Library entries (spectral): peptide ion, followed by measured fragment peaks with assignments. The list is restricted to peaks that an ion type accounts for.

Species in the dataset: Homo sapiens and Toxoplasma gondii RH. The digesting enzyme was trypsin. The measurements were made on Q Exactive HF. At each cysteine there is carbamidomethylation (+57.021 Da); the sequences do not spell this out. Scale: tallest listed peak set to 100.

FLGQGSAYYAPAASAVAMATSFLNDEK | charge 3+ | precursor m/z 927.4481
<pre>
169.098 <2> int. AP
233.165 <2> a2
240.135 <4> int. APA
258.145 <2> y2-H2O
261.160 <2> b2
276.156 <2> y2
327.167 <2> int. PAAS
391.184 <4> y3
446.240 <1> b4
488.199 <3> y4-NH3
497.273 <2> int. PAASAV
505.226 <13> y4
572.279 <2> b6-H2O
578.277 <10> y10 2+
590.289 <2> b6
613.798 <12> y11 2+
618.310 <16> y5
643.314 <3> b7-H2O
661.333 <5> b7
748.352 <3> y6-NH3
765.377 <22> y6
806.382 <6> b8-H2O
824.394 <12> b8
852.411 <33> y7
935.441 <5> y8-H2O
953.459 <44> y8
969.444 <9> b9-H2O
987.460 <29> b9
1006.486 <9> y9-H2O
1024.498 <50> y9
1030.496 <4> a10
1040.488 <34> b10-H2O
1058.496 <100> b10
1137.524 <8> b11-H2O
1155.537 <57> b11
1208.567 <12> b12-H2O
1226.578 <74> b12
1297.623 <6> b13
1325.648 <20> y12
1366.633 <10> b14-H2O
1455.696 <10> b15
</pre>
How sure: 99%

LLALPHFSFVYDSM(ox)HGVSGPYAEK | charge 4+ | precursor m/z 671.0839
<pre>
110.072 <4> imm. H
120.081 <7> imm. F
129.103 <4> y1-H2O
136.076 <14> imm. Y
147.113 <3> y1
199.181 <22> a2
227.176 <11> b2
258.146 <4> y2-H2O
276.156 <4> y2
347.193 <9> y3
419.240 <3> int. ALPH
469.220 <4> int. PHFS
522.762 <30> y10 2+
587.277 <7> y11-H2O 2+
607.792 <16> y12-CH4SO 2+
616.291 <12> int. PHFSF
639.792 <13> y12 2+
664.333 <27> y6
725.329 <34> y19 3+
746.837 <21> y14-CH4SO 2+
751.365 <54> y7
757.680 <46> y20 3+
778.841 <15> y14 2+
850.427 <27> y8
907.451 <95> y9
913.426 <42> y17-CH4SO 2+
945.423 <50> y17 2+
986.962 <64> y18-CH4SO 2+
1018.962 <81> y18 2+
1044.518 <100> y10
</pre>
How sure: 99%

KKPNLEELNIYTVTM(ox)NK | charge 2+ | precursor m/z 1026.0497
<pre>
129.103 <8> y1-H2O
136.076 <1> imm. Y
212.104 <14> int. PN
228.136 <2> int. NL
244.131 <2> y2-NH3
249.091 <2> int. TM(ox)
257.198 <6> b2
261.157 <10> y2
325.189 <13> int. PNL
344.194 <5> y3-CH4SO
357.177 <3> int. NLE
363.134 <2> int. TM(ox)N
372.178 <2> int. LEE
408.189 <15> y3
445.241 <22> y4-CH4SO
454.232 <17> int. PNLE
468.298 <2> b4
470.263 <2> int. ELNI
492.216 <5> y4-NH3
509.240 <56> y4
544.308 <12> y5-CH4SO
581.378 <6> b5
583.273 <28> int. PNLEE
608.307 <18> y5
645.362 <22> y6-CH4SO
691.340 <6> y6-H2O
696.358 <26> int. PNLEEL
709.358 <41> y6
713.392 <10> b12-H2O 2+
722.391 <6> b12 2+
808.422 <54> y7-CH4SO
813.951 <6> b14-NH3 2+
822.442 <6> b14 2+
839.459 <12> b7
854.406 <6> y7-H2O
865.956 <33> y15-CH4SO 2+
872.422 <78> y7
897.953 <47> y15 2+
929.997 <24> y16-CH4SO 2+
952.548 <13> b8
962.000 <34> y16 2+
985.515 <40> y8
994.047 <82> precursor-CH4SO 2+
1017.529 <19> precursor-NH3 2+
1035.547 <48> y9-CH4SO
1066.589 <26> b9
1099.553 <80> y9
1148.629 <34> y10-CH4SO
1179.669 <41> b10
1212.626 <48> y10
1277.673 <44> y11-CH4SO
1341.695 <96> y11
1406.715 <47> y12-CH4SO
1470.706 <49> y12
1542.867 <37> b13
1583.789 <51> y13
1730.894 <100> y15-CH4SO
1794.889 <78> y15
</pre>
How sure: 99%

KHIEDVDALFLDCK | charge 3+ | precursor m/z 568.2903
<pre>
110.072 <8> imm. H
120.081 <22> imm. F
129.103 <17> y1-H2O
130.087 <5> y1-NH3
147.113 <10> y1
307.144 <29> y2
312.160 <5> b5 2+
419.208 <6> b7 2+
422.167 <23> y3
535.254 <37> y4
598.286 <7> y10 2+
623.317 <19> b5
682.322 <83> y5
710.336 <18> y12-H2O 2+
795.399 <20> y6
837.414 <30> b7
908.452 <100> b8
</pre>
How sure: 99%